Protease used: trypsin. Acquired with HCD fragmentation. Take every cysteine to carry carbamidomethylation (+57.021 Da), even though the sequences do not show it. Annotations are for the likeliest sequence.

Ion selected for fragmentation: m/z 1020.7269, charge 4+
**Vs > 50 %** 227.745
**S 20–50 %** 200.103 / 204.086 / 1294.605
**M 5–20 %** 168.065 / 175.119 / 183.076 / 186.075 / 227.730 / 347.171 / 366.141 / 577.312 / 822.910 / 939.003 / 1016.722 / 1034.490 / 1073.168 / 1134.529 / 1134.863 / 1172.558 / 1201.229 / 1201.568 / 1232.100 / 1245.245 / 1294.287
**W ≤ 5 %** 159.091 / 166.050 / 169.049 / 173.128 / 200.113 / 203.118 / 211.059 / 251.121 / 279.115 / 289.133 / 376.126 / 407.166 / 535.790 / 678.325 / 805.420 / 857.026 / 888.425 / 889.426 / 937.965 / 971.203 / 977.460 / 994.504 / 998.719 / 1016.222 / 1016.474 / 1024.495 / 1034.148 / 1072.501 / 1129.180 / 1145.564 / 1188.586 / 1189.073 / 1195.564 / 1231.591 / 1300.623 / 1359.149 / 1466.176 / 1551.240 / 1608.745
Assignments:
mz,ion
175.119,y1
577.312,y5
805.420,y7
1145.564,y10
822.910,y15^2+
888.425,y16^2+
937.965,y17^2+
994.504,y18^2+
1188.586,y21^2+
1232.100,y22^2+
1300.623,y23^2+
1466.176,y26^2+
1551.240,y28^2+
1034.490,y28^3+
1608.745,y29^2+
1134.863,y30^3+
1172.558,y31^3+
1201.568,y32^3+
1245.245,y33^3+
1294.287,y34^3+
200.103,b2
347.171,b3
678.325,b6
289.133,y2-17
183.076,b2-17
1016.222,parent-18^4+
1016.474,parent-17^4+
251.121,internal FM-28
279.115,internal FM
159.091,imm. W
1016.722,parent-17^4+ isotope
Best hit: AQFMSLWDGLDTDHSCQ(deam)VIVMGATNRPQDLDSAIMR (highly likely, 95%)
PTMs: deamidation on Q17 | Precursor error: +3.4 ppm | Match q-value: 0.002 | Neutral mass: 4078.878 Da | Stretches of unproven order: A1-Q2, G9-L10, D11-D13, C16-V18, G22-R26, P27-D29, L30-D31, S32-M35